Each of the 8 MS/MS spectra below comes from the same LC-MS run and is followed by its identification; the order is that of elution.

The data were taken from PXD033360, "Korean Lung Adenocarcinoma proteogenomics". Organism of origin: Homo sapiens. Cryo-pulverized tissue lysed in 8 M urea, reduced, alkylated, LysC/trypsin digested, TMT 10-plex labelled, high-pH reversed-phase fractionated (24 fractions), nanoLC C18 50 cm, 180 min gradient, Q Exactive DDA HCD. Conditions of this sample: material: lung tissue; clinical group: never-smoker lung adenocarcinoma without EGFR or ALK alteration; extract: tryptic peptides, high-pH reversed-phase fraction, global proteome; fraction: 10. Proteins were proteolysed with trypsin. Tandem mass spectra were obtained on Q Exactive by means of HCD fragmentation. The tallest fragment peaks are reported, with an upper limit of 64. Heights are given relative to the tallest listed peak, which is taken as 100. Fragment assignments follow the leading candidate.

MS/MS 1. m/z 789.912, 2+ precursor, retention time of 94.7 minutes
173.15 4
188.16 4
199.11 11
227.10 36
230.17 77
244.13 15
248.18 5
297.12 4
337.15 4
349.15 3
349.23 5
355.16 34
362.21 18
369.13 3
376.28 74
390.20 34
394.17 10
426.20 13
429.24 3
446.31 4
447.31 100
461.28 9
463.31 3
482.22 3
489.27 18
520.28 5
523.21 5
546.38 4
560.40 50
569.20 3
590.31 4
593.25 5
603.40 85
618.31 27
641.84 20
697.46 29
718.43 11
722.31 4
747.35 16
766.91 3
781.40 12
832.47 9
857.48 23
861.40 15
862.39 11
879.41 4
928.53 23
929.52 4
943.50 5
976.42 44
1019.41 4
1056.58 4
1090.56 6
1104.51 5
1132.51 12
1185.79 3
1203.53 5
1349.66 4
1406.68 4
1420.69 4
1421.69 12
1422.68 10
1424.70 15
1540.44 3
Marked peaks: 376.28 is y1 +K[TMT6plex], 447.31 is y2 +A, 546.38 is y3 +V, 603.40 is y4 +G, 718.43 is y5 +N[Deamidated], 832.47 is y6 +N, 1090.56 is y8 +EE, 390.20 is b1 +[TMT6plex]-C[Carbamidomethyl], 489.27 is b2 +V, 618.31 is b3 +E, 747.35 is b4 +E, 861.40 is b5 +N, 976.42 is b6 +N[Deamidated], 1132.51 is b8 +GV, 943.50 is y7-H2O, 362.21 is a1, 461.28 is a2, 590.31 is a3, 1104.51 is a8, 781.40 is parent-NH3^2, 230.17 is cleaved tag
Call: [TMT6plex]-C[Carbamidomethyl]VEENN[Deamidated]GVAK[TMT6plex] (confidence 0.99)
Theoretical neutral mass: 1577.8125 Da

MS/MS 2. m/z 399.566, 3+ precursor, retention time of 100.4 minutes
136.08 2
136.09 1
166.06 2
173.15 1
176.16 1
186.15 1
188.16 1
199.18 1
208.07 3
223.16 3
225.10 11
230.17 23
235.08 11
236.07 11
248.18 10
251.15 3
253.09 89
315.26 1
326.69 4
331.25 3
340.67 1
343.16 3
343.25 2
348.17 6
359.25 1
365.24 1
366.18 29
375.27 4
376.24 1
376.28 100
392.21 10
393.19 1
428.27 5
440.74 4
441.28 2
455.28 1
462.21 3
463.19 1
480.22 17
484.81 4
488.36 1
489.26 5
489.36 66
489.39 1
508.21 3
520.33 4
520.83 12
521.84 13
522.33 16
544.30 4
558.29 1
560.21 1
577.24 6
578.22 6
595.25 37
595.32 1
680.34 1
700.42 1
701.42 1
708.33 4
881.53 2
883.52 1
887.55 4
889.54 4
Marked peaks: 376.28 is y1 +K[TMT6plex], 489.36 is y2 +I, 253.09 is b2 +DH, 366.18 is b3 +I, 480.22 is b4 +N, 595.25 is b5 +D, 708.33 is b6 +I, 359.25 is y1-NH3, 235.08 is b2-H2O, 348.17 is b3-H2O, 462.21 is b4-H2O, 463.19 is b4-NH3, 577.24 is b5-H2O, 578.22 is b5-NH3, 225.10 is a2, 680.34 is a6, 223.16 is int. HI-CO, 251.15 is int. HI, 343.16 is int. IND, 230.17 is cleaved tag
Call: DHINDIIK[TMT6plex] (confidence 0.99)
Theoretical neutral mass: 1195.6764 Da

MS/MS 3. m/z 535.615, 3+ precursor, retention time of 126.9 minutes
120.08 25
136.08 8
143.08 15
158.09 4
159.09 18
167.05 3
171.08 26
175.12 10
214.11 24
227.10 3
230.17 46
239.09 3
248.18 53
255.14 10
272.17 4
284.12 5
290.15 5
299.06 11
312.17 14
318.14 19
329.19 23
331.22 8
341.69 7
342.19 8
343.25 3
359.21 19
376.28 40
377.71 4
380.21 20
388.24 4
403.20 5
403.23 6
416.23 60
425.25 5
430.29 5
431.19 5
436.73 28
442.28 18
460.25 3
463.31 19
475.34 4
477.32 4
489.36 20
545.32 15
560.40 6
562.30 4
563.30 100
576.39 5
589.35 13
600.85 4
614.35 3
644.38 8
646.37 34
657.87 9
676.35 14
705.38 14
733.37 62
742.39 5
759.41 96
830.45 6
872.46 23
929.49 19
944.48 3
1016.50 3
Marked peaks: 175.12 is y1 +R, 272.17 is y2 +P, 329.19 is y3 +G, 442.28 is y4 +I, 589.35 is y5 +F, 646.37 is y6 +G, 759.41 is y7 +P[Oxidation], 380.21 is y7^2, 872.46 is y8 +P[Oxidation], 436.73 is y8^2, 929.49 is y9 +G, 359.21 is b1 +[TMT6plex]-E, 416.23 is b2 +G, 563.30 is b3 +F, 676.35 is b4 +P[Oxidation], 733.37 is b5 +G, 158.09 is y1-NH3, 255.14 is y2-NH3, 312.17 is y3-NH3, 425.25 is y4-NH3, 742.39 is y7-NH3, 331.22 is a1, 388.24 is a2, 705.38 is a5, 143.08 is int. P[Oxidation]G-CO, 171.08 is int. P[Oxidation]G, 227.10 is int. P[Oxidation]P[Oxidation], 284.12 is int. P[Oxidation]GP[Oxidation], 318.14 is int. GFP[Oxidation], 431.19 is int. FP[Oxidation]GP[Oxidation], 120.08 is imm F, 230.17 is cleaved tag
Call: [TMT6plex]-EGFP[Oxidation]GP[Oxidation]P[Oxidation]GFIGPR (confidence 0.90)
Theoretical neutral mass: 1603.8197 Da

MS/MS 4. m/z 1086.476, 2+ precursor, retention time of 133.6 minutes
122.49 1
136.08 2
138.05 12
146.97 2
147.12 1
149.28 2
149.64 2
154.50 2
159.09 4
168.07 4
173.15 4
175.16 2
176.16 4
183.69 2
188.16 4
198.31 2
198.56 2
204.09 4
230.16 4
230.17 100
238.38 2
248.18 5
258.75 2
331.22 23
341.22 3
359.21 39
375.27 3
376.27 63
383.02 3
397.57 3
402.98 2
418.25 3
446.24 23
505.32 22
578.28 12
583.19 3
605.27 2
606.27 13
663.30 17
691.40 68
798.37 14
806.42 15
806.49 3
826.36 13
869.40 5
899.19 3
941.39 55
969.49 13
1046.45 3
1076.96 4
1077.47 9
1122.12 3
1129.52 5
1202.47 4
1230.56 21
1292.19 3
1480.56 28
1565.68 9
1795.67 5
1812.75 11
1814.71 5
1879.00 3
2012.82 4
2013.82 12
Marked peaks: 376.27 is y1 +K[TMT6plex], 505.32 is y2 +E, 691.40 is y3 +W, 806.42 is y4 +D, 969.49 is y5 +Y, 1129.52 is y6 +C[Carbamidomethyl], 1230.56 is y7 +T, 1565.68 is y10 +GYD, 1812.75 is y12 +SC[Carbamidomethyl], 359.21 is b1 +[TMT6plex]-E, 446.24 is b2 +S, 606.27 is b3 +C[Carbamidomethyl], 663.30 is b4 +G, 826.36 is b5 +Y, 941.39 is b6 +D, 1202.47 is b8 +TC[Carbamidomethyl], 1480.56 is b10 +YD, 1795.67 is b12 +WE, 331.22 is a1, 418.25 is a2, 578.28 is a3, 798.37 is a5, 1076.96 is parent-H2O^2, 1077.47 is parent-NH3^2, 136.08 is imm Y, 159.09 is imm W, 230.17 is cleaved tag
Call: [TMT6plex]-ESC[Carbamidomethyl]GYDTC[Carbamidomethyl]YDWEK[TMT6plex] via the M+1 peak (confidence 0.99)
Theoretical neutral mass: 2169.9389 Da

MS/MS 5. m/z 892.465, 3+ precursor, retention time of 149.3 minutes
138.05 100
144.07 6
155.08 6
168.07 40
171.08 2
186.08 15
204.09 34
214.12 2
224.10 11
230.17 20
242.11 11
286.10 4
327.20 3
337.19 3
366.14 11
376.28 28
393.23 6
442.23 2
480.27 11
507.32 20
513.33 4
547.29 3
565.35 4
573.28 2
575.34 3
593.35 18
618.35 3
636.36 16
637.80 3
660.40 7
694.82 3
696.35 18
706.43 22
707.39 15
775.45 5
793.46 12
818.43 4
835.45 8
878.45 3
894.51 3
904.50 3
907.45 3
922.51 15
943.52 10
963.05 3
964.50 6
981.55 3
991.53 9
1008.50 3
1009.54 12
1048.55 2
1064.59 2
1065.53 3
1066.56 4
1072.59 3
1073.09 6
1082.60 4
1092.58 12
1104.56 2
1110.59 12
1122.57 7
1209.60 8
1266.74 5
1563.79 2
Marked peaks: 376.28 is y1 +K[TMT6plex], 507.32 is y2 +M, 636.36 is y3 +E, 707.39 is y4 +A, 835.45 is y5 +Q, 964.50 is y6 +E, 1122.57 is y8 +GT, 1209.60 is y9 +S, 1563.79 is y13, 393.23 is b1 +[TMT6plex]-Y, 480.27 is b2 +S, 593.35 is b3 +I, 706.43 is b4 +L, 793.46 is b5 +S, 922.51 is b6 +E, 1009.54 is b7 +S, 1110.59 is b8 +T, 618.35 is y3-H2O, 818.43 is y5-NH3, 1104.56 is y8-H2O, 696.35 is y11-H2O^2, 575.34 is b3-H2O, 775.45 is b5-H2O, 904.50 is b6-H2O, 991.53 is b7-H2O, 1092.58 is b8-H2O, 565.35 is a3, 894.51 is a6, 1082.60 is a8, 155.08 is int. PG, 224.10 is int. PGS-H2O, 242.11 is int. PGS, 442.23 is int. PGSLS, 230.17 is cleaved tag
Call: [TMT6plex]-YSILSESTPGSLSGTEQAEMK[TMT6plex] via the M+2 peak (confidence 0.99)
Theoretical neutral mass: 2672.3621 Da

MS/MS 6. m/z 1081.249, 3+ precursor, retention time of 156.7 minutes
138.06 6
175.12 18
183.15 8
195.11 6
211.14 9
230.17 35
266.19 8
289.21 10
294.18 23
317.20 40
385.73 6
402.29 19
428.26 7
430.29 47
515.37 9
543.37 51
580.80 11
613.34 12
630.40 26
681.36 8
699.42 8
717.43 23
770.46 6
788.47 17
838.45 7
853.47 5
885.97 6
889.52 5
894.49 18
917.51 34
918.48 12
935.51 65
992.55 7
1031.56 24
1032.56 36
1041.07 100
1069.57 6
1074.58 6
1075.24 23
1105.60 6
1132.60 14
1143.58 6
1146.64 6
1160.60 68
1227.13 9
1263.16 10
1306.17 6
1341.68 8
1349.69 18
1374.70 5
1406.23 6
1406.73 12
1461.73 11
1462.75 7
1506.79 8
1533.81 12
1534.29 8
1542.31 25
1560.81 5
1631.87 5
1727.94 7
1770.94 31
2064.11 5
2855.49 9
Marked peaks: 175.12 is y1 +R, 613.34 is y5, 838.45 is y7 +PQ, 935.51 is y8 +P, 894.49 is y15^2, 992.55 is y17^2 +PV, 1041.07 is y18^2 +P, 1105.60 is y19^2 +E, 1227.13 is y21^2 +EN, 1306.17 is y23^2 +SA, 1349.69 is y24^2 +S, 1406.23 is y25^2 +L, 317.20 is b1 +[TMT6plex]-S, 430.29 is b2 +L, 543.37 is b3 +L, 630.40 is b4 +S, 717.43 is b5 +S, 788.47 is b6 +A, 917.51 is b7 +E, 1031.56 is b8 +N, 1160.60 is b9 +E, 1533.81 is b26^2, 918.48 is y8-NH3, 1074.58 is y9-NH3, 1374.70 is y11-NH3, 1461.73 is y12-NH3, 1560.81 is y13-NH3, 1770.94 is y15-NH3, 885.97 is y15-NH3^2, 2064.11 is y18-NH3, 1032.56 is y18-NH3^2, 699.42 is b5-H2O, 770.46 is b6-H2O, 1143.58 is b9-NH3, 289.21 is a1, 402.29 is a2, 515.37 is a3, 889.52 is a7, 1132.60 is a9, 1075.24 is parent-NH3^3, 183.15 is int. PL-CO, 195.11 is int. PP, 211.14 is int. PL, 294.18 is int. PPV, 230.17 is cleaved tag, 1406.73 is y25^2 iso1
Call: [TMT6plex]-SLLSSAENEPPVPLVSNWRPPQPINNR via the M+1 peak (confidence 0.99)
Theoretical neutral mass: 3239.7254 Da

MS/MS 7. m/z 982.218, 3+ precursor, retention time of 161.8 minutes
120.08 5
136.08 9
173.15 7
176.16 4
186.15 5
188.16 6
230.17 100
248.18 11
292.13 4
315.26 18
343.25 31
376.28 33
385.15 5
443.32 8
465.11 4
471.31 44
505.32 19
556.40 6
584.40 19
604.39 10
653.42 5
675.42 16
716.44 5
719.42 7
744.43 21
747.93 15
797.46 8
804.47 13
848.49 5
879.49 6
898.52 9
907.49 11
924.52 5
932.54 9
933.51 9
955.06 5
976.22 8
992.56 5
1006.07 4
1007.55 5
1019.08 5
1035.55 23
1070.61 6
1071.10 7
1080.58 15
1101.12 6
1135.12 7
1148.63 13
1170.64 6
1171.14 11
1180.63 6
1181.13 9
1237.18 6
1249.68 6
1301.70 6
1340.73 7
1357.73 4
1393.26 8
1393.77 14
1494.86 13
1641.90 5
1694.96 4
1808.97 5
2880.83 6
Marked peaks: 376.28 is y1 +K[TMT6plex], 505.32 is y2 +E, 604.39 is y3 +V, 675.42 is y4 +A, 804.47 is y5 +E, 933.51 is y6 +E, 1080.58 is y7 +F, 719.42 is y8^2 +K[TMT6plex], 1494.86 is y9 +G, 747.93 is y9^2, 797.46 is y10^2 +V, 1694.96 is y11 +T, 898.52 is y12^2 +T, 955.06 is y13^2 +L, 1019.08 is y14^2 +Q, 1180.63 is y16^2 +C[Carbamidomethyl]Y, 1237.18 is y17^2 +L, 343.25 is b1 +[TMT6plex]-L, 471.31 is b2 +Q, 584.40 is b3 +L, 744.43 is b4 +C[Carbamidomethyl], 907.49 is b5 +Y, 1035.55 is b6 +Q, 1148.63 is b7 +L, 1249.68 is b8 +T, 932.54 is b12^2, 1006.07 is b13^2 +F, 1135.12 is b15^2 +EE, 1170.64 is b16^2 +A, 315.26 is a1, 443.32 is a2, 556.40 is a3, 716.44 is a4, 879.49 is a5, 1007.55 is a6, 976.22 is parent-NH3^3, 292.13 is int. YQ, 120.08 is imm F, 136.08 is imm Y, 230.17 is cleaved tag, 1171.14 is b16^2 iso1, 1181.13 is y16^2 iso1
Call: [TMT6plex]-LQLC[Carbamidomethyl]YQLTTVGK[TMT6plex]FEEAVEK[TMT6plex] via the M+1 peak (confidence 0.99)
Theoretical neutral mass: 2942.6396 Da

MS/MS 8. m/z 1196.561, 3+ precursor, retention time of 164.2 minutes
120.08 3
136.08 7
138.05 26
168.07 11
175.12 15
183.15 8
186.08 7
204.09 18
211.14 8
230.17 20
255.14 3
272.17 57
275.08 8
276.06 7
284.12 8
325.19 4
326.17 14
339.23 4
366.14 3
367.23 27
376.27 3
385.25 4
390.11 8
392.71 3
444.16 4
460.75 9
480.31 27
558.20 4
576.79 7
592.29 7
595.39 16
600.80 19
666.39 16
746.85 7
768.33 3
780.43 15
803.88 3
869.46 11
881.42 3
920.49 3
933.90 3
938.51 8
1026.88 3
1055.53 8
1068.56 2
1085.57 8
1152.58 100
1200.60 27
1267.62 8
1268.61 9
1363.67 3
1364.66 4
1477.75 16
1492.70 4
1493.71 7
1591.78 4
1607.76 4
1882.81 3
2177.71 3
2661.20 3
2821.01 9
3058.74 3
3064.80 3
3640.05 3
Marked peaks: 175.12 is y1 +R, 272.17 is y2 +P, 385.25 is y3 +I, 595.39 is y5 +PL, 869.46 is y7 +C[Carbamidomethyl]N, 1055.53 is y9 +GE, 1152.58 is y10 +P, 576.79 is y10^2, 1267.62 is y11 +D, 1477.75 is y13 +PL, 1591.78 is y14 +N, 367.23 is b1 +[TMT6plex]-H, 480.31 is b2 +L, 666.39 is b3 +W, 780.43 is b4 +N, 938.51 is b6 +GT, 1085.57 is b7 +F, 1200.60 is b8 +D, 600.80 is b8^2, 1363.67 is b9 +Y, 1492.70 is b10 +E, 746.85 is b10^2, 803.88 is b11^2 +N, 255.14 is y2-NH3, 920.49 is b6-H2O, 460.75 is b6-H2O^2, 592.29 is b8-NH3^2, 339.23 is a1, 183.15 is int. PL-CO, 211.14 is int. PL, 275.08 is int. NC[Carbamidomethyl], 276.06 is int. C[Carbamidomethyl]D, 284.12 is int. PGE, 325.19 is int. INP, 326.17 is int. PLD, 390.11 is int. NC[Carbamidomethyl]D, 444.16 is int. PGEC[Carbamidomethyl], 558.20 is int. PGEC[Carbamidomethyl]N, 120.08 is imm F, 136.08 is imm Y, 230.17 is cleaved tag, 1268.61 is y11 iso1, 1493.71 is b10 iso1
Call: [TMT6plex]-HLWNGTFDYENC[Carbamidomethyl]DINPLDPGEC[Carbamidomethyl]NPLIPR via the M+2 peak (confidence 0.95)
Theoretical neutral mass: 3584.6656 Da